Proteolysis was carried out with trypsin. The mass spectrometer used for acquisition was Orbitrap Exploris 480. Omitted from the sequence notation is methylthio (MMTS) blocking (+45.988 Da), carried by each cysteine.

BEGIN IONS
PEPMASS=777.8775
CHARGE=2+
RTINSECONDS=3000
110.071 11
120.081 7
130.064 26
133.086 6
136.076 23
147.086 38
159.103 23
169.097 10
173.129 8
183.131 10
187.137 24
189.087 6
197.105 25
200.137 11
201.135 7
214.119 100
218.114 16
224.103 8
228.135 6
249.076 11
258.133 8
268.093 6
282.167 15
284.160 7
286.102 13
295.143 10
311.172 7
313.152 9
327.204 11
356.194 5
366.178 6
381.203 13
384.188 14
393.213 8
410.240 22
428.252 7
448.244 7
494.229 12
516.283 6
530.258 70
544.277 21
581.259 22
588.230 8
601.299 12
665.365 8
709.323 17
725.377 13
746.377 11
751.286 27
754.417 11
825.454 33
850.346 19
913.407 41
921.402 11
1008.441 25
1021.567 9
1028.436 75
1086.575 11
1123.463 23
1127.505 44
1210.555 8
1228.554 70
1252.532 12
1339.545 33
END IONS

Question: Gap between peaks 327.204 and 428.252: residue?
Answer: With a residue mass of 101.048, threonine (T) matches the gap of 101.048.

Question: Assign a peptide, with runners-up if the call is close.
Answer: VNITVDGFQSMSEK, firm

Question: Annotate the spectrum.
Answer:
120.081 F immonium
214.119 b2
327.204 b3
410.240 b4-H2O
428.252 b4
494.229 y4
581.259 y5
709.323 y6
913.407 y8
1028.436 y9
1127.505 y10
1228.554 y11